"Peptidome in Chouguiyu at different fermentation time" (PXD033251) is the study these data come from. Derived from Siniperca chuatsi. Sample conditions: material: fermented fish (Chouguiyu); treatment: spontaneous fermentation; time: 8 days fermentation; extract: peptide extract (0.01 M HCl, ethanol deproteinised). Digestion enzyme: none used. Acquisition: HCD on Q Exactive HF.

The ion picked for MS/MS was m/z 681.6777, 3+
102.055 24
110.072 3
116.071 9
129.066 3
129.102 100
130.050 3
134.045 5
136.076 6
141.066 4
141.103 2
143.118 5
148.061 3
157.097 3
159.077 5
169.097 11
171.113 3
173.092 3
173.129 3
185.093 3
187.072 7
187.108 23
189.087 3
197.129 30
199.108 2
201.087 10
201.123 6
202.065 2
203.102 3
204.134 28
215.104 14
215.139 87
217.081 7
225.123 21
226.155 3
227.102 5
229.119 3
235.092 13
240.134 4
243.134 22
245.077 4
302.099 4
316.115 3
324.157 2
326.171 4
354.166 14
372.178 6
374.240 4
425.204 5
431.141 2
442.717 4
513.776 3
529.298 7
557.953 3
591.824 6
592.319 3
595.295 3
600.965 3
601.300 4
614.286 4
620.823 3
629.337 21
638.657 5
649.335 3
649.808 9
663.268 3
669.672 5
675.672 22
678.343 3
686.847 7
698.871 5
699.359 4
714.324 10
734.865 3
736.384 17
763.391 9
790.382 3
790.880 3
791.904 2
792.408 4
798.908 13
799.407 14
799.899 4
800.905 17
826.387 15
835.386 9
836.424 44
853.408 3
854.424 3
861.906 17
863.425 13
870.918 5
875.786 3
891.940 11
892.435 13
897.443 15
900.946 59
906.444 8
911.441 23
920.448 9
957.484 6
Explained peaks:
a1 102.055
internal-GA 129.066
internal-AV-CO 143.118
internal-DA-CO 159.077
internal-AV 171.113
internal-EA-CO 173.092
internal-DA 187.072
y2-NH3 187.108
internal-EA 201.087
internal-EV-CO 201.123
y2 204.134
internal-VD 215.104
a2 215.139
b2-H2O 225.123
internal-EV 229.119
b2 243.134
internal-DAE 316.115
b3-H2O 354.166
b3 372.178
y4 374.240
b4-H2O 425.204
y10++ 529.298
y16+++ 557.953
y17+++ 600.965
y17+++ M+1 601.300
y12-NH3++ 620.823
y12++ 629.337
y18+++ 638.657
prec-H2O+++ 675.672
y13-NH3++ 678.343
y13++ 686.847
y14++ 736.384
y15-H2O++ 791.904
y15-H2O++ M+1 792.408
y15++ 800.905
b15-H2O++ 826.387
b15++ 835.386
y16++ 836.424
b16-H2O++ 861.906
b16++ 870.918
y17-H2O++ 891.940
y17-NH3++ 892.435
y17++ 900.946
b17-H2O++ 911.441
b17++ 920.448
y18++ 957.484
Likeliest peptide: ELEAEVDAEQRRGADAVKG
Chance of being right: 99%
Theoretical neutral mass: 2042.0029 Da
Precursor error: +4.1 ppm
Intensity explained: 61%
Bond coverage: 11 of 18
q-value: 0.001